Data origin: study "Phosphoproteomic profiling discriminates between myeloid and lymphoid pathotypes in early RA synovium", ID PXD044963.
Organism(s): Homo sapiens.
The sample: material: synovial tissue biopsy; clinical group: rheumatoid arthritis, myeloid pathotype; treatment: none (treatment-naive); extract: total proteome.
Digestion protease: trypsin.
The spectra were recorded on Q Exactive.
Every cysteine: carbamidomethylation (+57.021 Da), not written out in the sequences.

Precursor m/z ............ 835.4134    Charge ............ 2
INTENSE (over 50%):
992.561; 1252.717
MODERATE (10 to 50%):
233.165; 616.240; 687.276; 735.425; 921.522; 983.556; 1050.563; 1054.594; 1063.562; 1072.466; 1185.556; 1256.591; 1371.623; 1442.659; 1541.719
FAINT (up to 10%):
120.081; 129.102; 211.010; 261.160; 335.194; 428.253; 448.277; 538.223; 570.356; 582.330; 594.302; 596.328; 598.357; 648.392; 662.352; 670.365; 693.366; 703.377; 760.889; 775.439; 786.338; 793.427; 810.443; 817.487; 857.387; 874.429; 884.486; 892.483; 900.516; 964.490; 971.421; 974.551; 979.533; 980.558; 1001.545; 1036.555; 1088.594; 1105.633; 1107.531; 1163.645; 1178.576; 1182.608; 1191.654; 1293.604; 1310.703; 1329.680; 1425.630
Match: KVADALTNAVAHVDDM
Reliability: 0.99
Modifications: none; Chemical formula: C70H116N20O25S; Mass error: -1.1 ppm; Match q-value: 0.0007; Protein: Hemoglobin subunit alpha (HBA1, P69905); Position in protein: 62-77; Measured neutral mass: 1668.812 Da; Cleavage: one end was not made by the enzyme
Peak labels:
1054.59: b11
1442.66: y14
616.24: y5
1072.47: y10
1541.72: y15
687.28: y6
1256.59: y12
1185.56: y11
1371.62: y13
983.56: b10
703.38: b14(2+)
760.89: b15(2+)
596.33: b12(2+)
884.49: b9
786.34: y7
971.42: y9
857.39: y8
1425.63: y14-NH3
1191.65: b12
598.36: b6